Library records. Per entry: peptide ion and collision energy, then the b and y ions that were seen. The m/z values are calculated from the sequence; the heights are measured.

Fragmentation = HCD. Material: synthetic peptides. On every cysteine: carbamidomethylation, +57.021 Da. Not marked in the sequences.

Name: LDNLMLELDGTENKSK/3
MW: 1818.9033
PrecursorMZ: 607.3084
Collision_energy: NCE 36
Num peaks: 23
147.113 30 y1
229.118 57 b2
234.145 22 y2
343.161 100 b3
362.240 16 y3
382.201 5 y7++
439.714 3 y8++
456.245 13 b4
476.283 23 y4
496.256 5 y9++
560.778 10 y10++
587.286 11 b5
605.325 20 y5
617.320 16 y11++
682.840 11 y12++
706.373 10 y6
763.394 71 y7
878.421 71 y8
991.505 51 y9
1120.548 44 y10
1215.593 4 b11
1233.632 29 y11
1364.673 11 y12

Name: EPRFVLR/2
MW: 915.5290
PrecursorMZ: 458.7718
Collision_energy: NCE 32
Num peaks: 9
175.119 12 y1
227.103 1 b2
288.203 3 y2
345.724 1 y5++
387.271 3 y3
394.250 100 y6++
534.340 6 y4
629.341 2 b5
742.425 2 b6

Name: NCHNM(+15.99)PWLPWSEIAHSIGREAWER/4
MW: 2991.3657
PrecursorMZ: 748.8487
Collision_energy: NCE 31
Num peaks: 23
175.119 8 y1
337.113 4 b5++
385.639 2 b6++
478.679 18 b7++
526.183 4 b4
535.221 12 b8++
547.609 2 y14+++
552.283 1 y9++
561.278 2 y4
583.747 2 b9++
620.813 5 y10++
641.987 42 y16+++
656.331 8 y11++
673.218 14 b5
679.682 2 y17+++
712.873 8 y12++
777.395 11 y13++
820.911 32 y14++
913.950 18 y15++
956.350 8 b7
962.477 100 y16++
1019.019 8 y17++
1069.434 12 b8

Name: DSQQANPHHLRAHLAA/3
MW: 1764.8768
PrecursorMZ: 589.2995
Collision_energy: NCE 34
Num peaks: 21
161.092 60 y2
203.066 52 b2
274.176 6 y3
331.125 19 b3
411.235 17 y4
444.762 20 y8++
459.183 16 b4
482.272 19 y5
513.291 51 y9++
530.221 6 b5
561.818 100 y10++
618.839 28 y11++
638.373 23 y6
654.358 79 y12++
718.387 43 y13++
746.861 13 b13++
751.457 27 y7
782.416 27 y14++
888.516 39 y8
1025.575 6 y9
1122.628 12 y10

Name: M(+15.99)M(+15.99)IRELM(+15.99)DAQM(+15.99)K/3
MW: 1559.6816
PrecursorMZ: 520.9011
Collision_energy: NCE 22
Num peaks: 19
147.113 11 y1
294.148 9 y2
295.078 20 b2
347.157 9 b5++
378.157 14 y6++
403.699 26 b6++
408.162 6 b3
422.207 11 y3
434.699 8 y7++
477.216 35 b7++
493.244 22 y4
534.730 20 b8++
577.271 50 y9++
608.271 54 y5
633.813 100 y10++
693.306 6 b5
707.330 19 y11++
755.306 22 y6
806.390 10 b6

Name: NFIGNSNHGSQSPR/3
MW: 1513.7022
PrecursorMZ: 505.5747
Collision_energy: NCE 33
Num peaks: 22
175.119 2 y1
262.119 19 b2
272.172 5 y2
316.162 3 y6++
359.204 6 y3
375.203 7 b3
384.691 12 y7++
441.712 5 y8++
471.215 1 b9++
485.228 11 y9++
487.262 3 y4
542.250 12 y10++
570.761 100 y11++
574.294 7 y5
627.303 69 y12++
631.316 34 y6
633.299 2 b6
700.837 3 y13++
768.375 14 y7
882.418 5 y8
969.450 3 y9
1140.514 1 y11

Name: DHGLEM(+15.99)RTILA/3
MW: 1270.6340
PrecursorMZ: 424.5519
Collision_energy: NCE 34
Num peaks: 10
203.139 18 y2
253.093 100 b2
310.115 25 b3
423.199 13 b4
428.193 22 b7++
478.716 73 b8++
535.258 18 b9++
552.241 7 b5
591.800 2 b10++
956.425 4 b8

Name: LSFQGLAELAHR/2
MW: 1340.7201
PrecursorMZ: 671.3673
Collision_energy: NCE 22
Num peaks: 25
175.119 17 y1
201.123 20 b2
312.178 23 y2
348.192 4 b3
383.215 21 y3
433.746 1 y8++
476.250 18 b4
496.299 19 y4
497.775 29 y9++
533.272 10 b5
571.309 100 y10++
614.825 43 y11++
625.342 31 y5
646.356 13 b6
696.379 66 y6
717.393 8 b7
809.463 14 y7
846.436 8 b8
866.484 68 y8
959.520 5 b9
994.543 17 y9
1030.557 7 b10
1141.611 11 y10
1167.616 8 b11
1228.643 1 y11

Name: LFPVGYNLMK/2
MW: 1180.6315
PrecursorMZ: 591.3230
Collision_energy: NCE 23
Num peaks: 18
147.113 1 y1
261.160 9 b2
278.153 1 y2
358.213 1 b3
391.237 1 y3
412.720 1 y7++
457.281 1 b4
461.247 100 y8++
505.280 1 y4
514.302 1 b5
534.781 3 y9++
668.344 1 y5
677.366 1 b6
725.365 6 y6
824.433 2 y7
921.486 25 y8
1035.533 1 b9
1068.555 1 y9

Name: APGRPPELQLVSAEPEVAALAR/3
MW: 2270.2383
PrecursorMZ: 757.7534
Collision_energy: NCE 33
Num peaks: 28
169.097 4 b2
175.119 12 y1
226.119 4 b3
246.156 3 y2
359.240 3 y3
382.220 2 b4
409.730 2 b8++
413.743 22 y8++
473.759 10 b9++
501.314 16 y5
530.301 14 b10++
579.835 5 b11++
600.383 16 y6
623.351 5 b12++
705.368 3 b7
723.391 2 b14++
729.425 8 y7
818.452 5 b8
826.478 100 y8
946.510 10 b9
955.521 18 y9
1026.558 13 y10
1059.595 8 b10
1113.590 32 y11
1158.663 4 b11
1212.658 7 y12
1245.695 4 b12
1445.775 2 b14

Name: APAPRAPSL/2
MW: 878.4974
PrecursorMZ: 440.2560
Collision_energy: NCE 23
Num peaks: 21
132.102 5 y1
169.097 29 b2
219.134 1 y2
240.134 18 b3
247.148 1 b5++
282.666 1 b6++
316.187 3 y3
320.692 3 y6++
331.193 3 b7++
337.187 1 b4
356.211 9 y7++
374.709 5 b8++
387.224 1 y4
404.737 100 y8++
493.288 1 b5
543.325 1 y5
564.325 4 b6
640.378 55 y6
711.415 40 y7
748.410 5 b8
808.468 6 y8

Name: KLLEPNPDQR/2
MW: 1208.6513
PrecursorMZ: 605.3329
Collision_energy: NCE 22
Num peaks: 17
175.119 2 y1
242.186 11 b2
303.178 100 y2
355.270 10 b3
363.680 2 y6++
484.313 38 b4
484.743 1 y8++
515.257 5 y4
541.285 8 y9++
629.300 2 y5
695.409 4 b6
726.353 76 y6
855.396 17 y7
907.488 71 b8
968.480 31 y8
1035.547 2 b9
1081.564 18 y9

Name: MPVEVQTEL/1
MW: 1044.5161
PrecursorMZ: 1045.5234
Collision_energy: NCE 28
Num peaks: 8
328.169 27 b3
362.192 8 y3
457.212 100 b4
490.251 13 y4
556.280 95 b5
684.339 65 b6
785.386 32 b7
914.429 33 b8